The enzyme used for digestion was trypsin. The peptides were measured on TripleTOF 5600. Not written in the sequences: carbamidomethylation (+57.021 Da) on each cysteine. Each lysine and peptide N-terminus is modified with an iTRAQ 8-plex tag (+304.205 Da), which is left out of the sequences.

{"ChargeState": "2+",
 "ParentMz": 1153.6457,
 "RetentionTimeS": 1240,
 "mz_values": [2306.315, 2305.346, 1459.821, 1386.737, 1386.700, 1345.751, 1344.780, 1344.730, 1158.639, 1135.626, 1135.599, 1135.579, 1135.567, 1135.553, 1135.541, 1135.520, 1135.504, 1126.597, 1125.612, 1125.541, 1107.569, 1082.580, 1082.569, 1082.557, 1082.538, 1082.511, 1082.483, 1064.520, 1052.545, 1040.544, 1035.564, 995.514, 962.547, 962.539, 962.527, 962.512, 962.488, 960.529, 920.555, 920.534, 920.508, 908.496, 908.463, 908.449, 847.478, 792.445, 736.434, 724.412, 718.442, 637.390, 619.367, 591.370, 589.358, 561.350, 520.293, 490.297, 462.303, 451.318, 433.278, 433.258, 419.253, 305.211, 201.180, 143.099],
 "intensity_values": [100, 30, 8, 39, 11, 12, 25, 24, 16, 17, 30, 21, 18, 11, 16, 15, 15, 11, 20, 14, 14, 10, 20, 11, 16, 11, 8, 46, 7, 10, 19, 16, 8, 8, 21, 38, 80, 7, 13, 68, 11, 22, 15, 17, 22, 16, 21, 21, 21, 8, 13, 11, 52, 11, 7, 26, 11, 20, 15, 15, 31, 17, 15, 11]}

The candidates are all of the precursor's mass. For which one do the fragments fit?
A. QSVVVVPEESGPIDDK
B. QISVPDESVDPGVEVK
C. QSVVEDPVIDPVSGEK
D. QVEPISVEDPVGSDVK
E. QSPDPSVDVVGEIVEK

C fits best. Matches (b and y ions) = 5 for A, 2 for B, 14 for C, 2 for D and 2 for E.

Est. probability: 99%
Marked peaks: y1 451.318, y3 637.390, y4 724.412, y6 920.534, y7 1035.564, y10 1344.780, y11 1459.821, b1 433.278, b3 619.367, b4 718.442, b5 847.478, b6 962.512, b8 1158.639, b10 1386.737, a3 591.370, tag ion 305.211